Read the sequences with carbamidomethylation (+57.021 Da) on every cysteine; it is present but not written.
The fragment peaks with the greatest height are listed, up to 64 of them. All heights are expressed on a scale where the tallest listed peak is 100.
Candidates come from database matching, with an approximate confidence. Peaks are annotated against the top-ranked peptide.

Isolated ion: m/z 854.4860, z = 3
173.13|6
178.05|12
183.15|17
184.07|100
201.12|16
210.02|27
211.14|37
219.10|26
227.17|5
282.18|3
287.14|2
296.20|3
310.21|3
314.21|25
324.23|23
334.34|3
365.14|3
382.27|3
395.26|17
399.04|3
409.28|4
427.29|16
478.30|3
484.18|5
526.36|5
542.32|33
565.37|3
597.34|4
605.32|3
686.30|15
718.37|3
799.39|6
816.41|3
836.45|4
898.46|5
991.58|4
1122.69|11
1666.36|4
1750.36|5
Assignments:
mz,ion
542.32,y5
219.10,y2
314.21,b3
324.23,internal-PLI
395.26,internal-PLIA
201.12,b2
427.29,b4
1122.69,b11
173.13,a2
526.36,b5
409.28,b4-H2O
565.37,b6-H2O
296.20,b3-H2O
310.21,internal-LVP
Suggested sequence: SLILVGLAQNLPDSTLGDLVPLIAE, probability 90%
PTMs: none
Mass error: -0.1 ppm
Cleavages seen: 7 of 24
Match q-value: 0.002
Observed mass: 2560.436 Da
Termini: one end was not made by the enzyme

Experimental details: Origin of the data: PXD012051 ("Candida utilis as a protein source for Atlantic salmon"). Species of origin: Salmo salar. Experimental condition: material: blood plasma. The protease here was trypsin. Run on Q Exactive.